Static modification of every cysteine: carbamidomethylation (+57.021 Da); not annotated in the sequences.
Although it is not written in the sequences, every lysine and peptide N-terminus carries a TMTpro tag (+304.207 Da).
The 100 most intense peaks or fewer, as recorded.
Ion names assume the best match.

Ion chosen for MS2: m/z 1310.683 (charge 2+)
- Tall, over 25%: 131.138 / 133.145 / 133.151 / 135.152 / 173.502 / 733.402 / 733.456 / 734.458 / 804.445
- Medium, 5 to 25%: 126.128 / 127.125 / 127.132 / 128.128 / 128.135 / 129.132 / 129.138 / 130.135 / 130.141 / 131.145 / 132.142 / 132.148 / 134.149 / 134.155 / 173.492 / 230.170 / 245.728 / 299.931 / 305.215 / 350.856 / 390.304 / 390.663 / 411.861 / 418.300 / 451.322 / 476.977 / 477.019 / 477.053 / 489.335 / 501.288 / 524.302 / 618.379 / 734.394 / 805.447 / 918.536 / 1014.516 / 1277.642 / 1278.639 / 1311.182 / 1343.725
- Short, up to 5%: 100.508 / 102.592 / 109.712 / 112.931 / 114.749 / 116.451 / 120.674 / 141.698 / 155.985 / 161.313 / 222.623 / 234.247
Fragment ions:
m/z 126.128: reporter ion
m/z 127.125: reporter ion
m/z 127.132: reporter ion
m/z 128.128: reporter ion
m/z 128.135: reporter ion
m/z 129.132: reporter ion
m/z 129.138: reporter ion
m/z 130.135: reporter ion
m/z 130.141: reporter ion
m/z 131.138: reporter ion
m/z 131.145: reporter ion
m/z 132.142: reporter ion
m/z 132.148: reporter ion
m/z 133.145: reporter ion
m/z 133.151: reporter ion
m/z 134.149: reporter ion
m/z 134.155: reporter ion
m/z 135.152: reporter ion
m/z 305.215: intact tag
m/z 390.304: a1
m/z 418.300: b1
m/z 451.322: y1
m/z 489.335: b2
m/z 618.379: b3
m/z 733.402: b4
m/z 733.456: y4
m/z 734.458: y4 13C
m/z 804.445: b5
m/z 805.447: b5 13C
m/z 918.536: y6
m/z 1277.642: b9
m/z 1278.639: b9 13C
m/z 1343.725: y11
Proposed sequence: LAEDAPNFDGPAAEGQPGQK 90%
Modifications: only the fixed ones
Monoisotopic mass: 2619.3426 Da
Cleavages seen: 9 of 19
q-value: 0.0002
Protein: Eukaryotic translation initiation factor 4 gamma 2 (Eif4g2, Q62448)
Protein's organism: Mus musculus
Observed mass: 2619.351 Da

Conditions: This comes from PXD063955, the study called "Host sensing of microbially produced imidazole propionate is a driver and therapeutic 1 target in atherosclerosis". The sample was obtained from Mus musculus. Protein cleavage by trypsin. Acquisition details: instrument Orbitrap Fusion, fragmentation HCD.